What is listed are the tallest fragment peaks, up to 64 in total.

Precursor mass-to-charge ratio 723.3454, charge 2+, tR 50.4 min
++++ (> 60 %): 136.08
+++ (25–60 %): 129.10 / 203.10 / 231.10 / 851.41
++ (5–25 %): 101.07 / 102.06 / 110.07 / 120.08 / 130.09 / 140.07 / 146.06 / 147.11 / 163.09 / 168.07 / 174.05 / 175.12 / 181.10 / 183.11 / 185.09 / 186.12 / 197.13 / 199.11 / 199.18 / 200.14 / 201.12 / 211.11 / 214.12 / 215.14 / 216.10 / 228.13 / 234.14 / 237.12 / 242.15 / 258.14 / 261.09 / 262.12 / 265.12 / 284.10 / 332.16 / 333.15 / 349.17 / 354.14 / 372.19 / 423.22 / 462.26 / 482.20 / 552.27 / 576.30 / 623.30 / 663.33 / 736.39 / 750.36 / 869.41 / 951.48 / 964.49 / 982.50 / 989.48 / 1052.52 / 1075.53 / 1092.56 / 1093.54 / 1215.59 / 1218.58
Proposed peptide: TEYTSQIAEFEK
Estimated confidence: very strong
Chemical formula: C64H96N14O24 | Precursor mass error: +2.8 ppm | Matched intensity: 40% | Measured neutral mass: 1444.676 Da
Ion assignments:
147.11	y1 +K
423.22	y3 +FE
552.27	y4 +E
623.30	y5 +A
736.39	y6 +I
951.48	y8 +SQ
1052.52	y9 +T
1215.59	y10 +Y
231.10	b2 +TE
129.10	y1-H2O
130.09	y1-NH3
258.14	y2-H2O
203.10	a2
101.07	immonium Q
102.06	immonium E
120.08	immonium F
136.08	immonium Y

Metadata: The sample was prepared from Drosophila melanogaster. Cleaved with trypsin. Setup: Q Exactive, HCD.